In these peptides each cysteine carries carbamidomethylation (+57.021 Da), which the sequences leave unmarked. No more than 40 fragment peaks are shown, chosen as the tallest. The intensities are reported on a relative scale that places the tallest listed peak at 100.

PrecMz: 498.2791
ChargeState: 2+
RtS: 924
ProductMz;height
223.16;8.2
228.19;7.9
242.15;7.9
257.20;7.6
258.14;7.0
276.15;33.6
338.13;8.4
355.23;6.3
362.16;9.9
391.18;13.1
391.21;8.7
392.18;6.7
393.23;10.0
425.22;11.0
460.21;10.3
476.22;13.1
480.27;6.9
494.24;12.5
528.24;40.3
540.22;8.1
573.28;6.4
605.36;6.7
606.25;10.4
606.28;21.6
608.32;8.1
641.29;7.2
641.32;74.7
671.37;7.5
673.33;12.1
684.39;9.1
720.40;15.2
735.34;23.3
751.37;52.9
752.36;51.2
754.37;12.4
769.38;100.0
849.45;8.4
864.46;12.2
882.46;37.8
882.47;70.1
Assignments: 276.15 (y2 +EK), 391.18 (y3 +D), 528.24 (y4 +H), 641.32 (y5 +L), 769.38 (y6 +Q), 882.46 (y7 +I), 355.23 (b3 +IIQ), 720.40 (b6 +LHD), 849.45 (b7 +E), 425.22 (b7++), 258.14 (y2-H2O), 751.37 (y6-H2O), 752.36 (y6-NH3), 864.46 (y7-H2O), 242.15 (internal-IQ)
Peptide candidates:
1. IIQLHDEK [99%]
Mods: none | Elemental formula: C44H74N12O14 | Calculated mass: 994.5447 Da | Mass error: -1.1 ppm | Intensity explained: 60% | Backbone bonds with an ion: 7 of 7 | Species: Flavobacterium johnsoniae | Stretches of unproven order: none

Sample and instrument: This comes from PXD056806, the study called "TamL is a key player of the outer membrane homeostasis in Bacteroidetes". The sample analysed here came from Flavobacterium johnsoniae. Protease used: trypsin. Spectrometer: timsTOF Pro.